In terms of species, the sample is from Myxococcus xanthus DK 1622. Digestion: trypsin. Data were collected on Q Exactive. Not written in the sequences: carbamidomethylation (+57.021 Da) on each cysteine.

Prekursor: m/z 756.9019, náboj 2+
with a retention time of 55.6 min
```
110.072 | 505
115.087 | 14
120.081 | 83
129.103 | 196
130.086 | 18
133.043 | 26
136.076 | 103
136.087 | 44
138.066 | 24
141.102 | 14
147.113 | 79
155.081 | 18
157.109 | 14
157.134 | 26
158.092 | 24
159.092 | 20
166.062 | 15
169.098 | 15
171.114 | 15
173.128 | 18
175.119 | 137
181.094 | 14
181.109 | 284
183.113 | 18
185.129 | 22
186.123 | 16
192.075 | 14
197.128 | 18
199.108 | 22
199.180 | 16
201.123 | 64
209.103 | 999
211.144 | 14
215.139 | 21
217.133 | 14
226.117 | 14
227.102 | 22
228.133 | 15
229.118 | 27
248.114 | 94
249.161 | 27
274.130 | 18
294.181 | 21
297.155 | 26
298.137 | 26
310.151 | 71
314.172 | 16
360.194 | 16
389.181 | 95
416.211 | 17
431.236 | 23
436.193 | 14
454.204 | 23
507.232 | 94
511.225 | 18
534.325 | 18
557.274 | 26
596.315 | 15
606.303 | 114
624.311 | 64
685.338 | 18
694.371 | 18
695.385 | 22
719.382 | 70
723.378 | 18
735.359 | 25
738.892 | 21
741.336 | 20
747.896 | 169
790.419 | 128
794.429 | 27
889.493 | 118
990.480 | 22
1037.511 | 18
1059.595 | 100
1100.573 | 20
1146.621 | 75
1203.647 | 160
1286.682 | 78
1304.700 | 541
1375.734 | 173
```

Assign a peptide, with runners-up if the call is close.
1) HATGSGLVAIVGMSGR, near certain

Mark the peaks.
175.12 y_1+; 507.23 y_5+; 606.30 y_6+; 719.38 y_7+; 790.42 y_8+; 889.49 y_9+; 1059.60 y_11+; 1146.62 y_12+; 1203.65 y_13+; 1304.70 y_14+; 1375.73 y_15+; 209.10 b_2+; 310.15 b_3+; 454.20 b_5+; 511.23 b_6+; 624.31 b_7+; 723.38 b_8+; 157.11 y_1-H2O+; 158.09 y_1-NH3+; 1286.68 y_14-H2O+; 436.19 b_5-H2O+; 181.11 a_2+; 596.32 a_7+; 695.39 a_8+; 747.90 p-H2O++; 157.13 AI-CO internal; 171.11 GL internal; 185.13 AI internal; 110.07 imm. H

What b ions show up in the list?
b2, b3, b5, b6, b7 and b8.